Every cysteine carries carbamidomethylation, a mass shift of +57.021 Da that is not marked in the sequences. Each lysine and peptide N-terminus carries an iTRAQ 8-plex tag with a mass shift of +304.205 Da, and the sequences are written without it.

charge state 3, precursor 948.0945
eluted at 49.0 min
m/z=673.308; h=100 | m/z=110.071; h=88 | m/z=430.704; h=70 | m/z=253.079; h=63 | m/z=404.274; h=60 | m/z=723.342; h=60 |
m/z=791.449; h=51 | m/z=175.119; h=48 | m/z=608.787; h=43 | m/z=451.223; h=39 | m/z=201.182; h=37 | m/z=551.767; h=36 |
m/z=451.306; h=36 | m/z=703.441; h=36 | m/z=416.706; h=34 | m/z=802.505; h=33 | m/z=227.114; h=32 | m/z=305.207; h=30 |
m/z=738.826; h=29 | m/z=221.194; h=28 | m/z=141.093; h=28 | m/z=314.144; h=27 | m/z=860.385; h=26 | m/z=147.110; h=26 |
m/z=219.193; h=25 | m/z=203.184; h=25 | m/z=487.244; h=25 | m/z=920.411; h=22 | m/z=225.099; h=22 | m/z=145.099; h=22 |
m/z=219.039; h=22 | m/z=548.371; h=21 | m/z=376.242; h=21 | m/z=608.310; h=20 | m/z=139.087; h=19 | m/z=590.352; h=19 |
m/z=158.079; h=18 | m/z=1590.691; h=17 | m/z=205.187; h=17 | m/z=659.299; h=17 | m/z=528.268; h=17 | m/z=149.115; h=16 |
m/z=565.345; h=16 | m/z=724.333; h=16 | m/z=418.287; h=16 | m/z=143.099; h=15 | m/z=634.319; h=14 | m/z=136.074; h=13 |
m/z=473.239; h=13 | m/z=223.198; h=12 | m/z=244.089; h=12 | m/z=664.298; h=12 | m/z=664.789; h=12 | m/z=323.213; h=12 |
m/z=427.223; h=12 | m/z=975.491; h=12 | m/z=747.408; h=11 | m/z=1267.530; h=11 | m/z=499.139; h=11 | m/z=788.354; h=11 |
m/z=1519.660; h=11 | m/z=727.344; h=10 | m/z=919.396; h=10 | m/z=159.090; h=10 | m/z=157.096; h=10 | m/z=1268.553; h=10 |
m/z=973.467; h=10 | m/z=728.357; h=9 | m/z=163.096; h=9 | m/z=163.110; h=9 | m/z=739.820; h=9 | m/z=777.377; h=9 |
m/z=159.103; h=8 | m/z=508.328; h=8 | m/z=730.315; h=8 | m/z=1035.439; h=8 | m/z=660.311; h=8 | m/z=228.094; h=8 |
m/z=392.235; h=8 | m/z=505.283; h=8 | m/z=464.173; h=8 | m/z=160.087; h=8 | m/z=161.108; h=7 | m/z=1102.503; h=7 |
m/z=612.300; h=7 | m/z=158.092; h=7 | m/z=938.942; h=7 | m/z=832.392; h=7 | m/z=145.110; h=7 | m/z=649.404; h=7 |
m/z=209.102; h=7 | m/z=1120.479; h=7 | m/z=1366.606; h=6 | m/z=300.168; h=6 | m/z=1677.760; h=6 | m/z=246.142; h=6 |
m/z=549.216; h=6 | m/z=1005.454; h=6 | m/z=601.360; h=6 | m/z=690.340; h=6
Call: STDDHLENEMVFDSNFETLSHA
Confidence: 99%
PTMs: only the fixed ones | Monoisotopic mass: 2841.2706 Da | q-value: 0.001 | Precursor neutral mass: 2841.262 Da
Ions assigned: 110.071 [imm H] | 209.102 [y2-H2O] | 227.114 [y2] | 314.144 [y3] | 392.235 [b1] | 427.223 [y4] | 430.704 [b5^2] | 464.173 [int. FDSN] | 487.244 [b6^2] | 528.268 [y5] | 551.767 [b7^2] | 608.310 [b3] | 608.787 [b8^2] | 664.298 [b9-H2O^2] | 664.789 [b9-NH3^2] | 673.308 [b9^2] | 723.342 [b4] | 730.315 [b10-NH3^2] | 738.826 [b10^2] | 788.354 [b11^2] | 860.385 [b5] | 919.396 [b13^2] | 973.467 [b6] | 1005.454 [y9] | 1102.503 [b7] | 1120.479 [y10] | 1267.530 [y11] | 1366.606 [y12]

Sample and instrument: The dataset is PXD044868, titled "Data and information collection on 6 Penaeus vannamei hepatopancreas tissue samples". Sample organism: Penaeus vannamei. The sample: material: hepatopancreas; treatment: white spot syndrome virus infection; time: 12 h post infection. Digestion of the proteins employed trypsin. Instrument of acquisition: Q Exactive HF.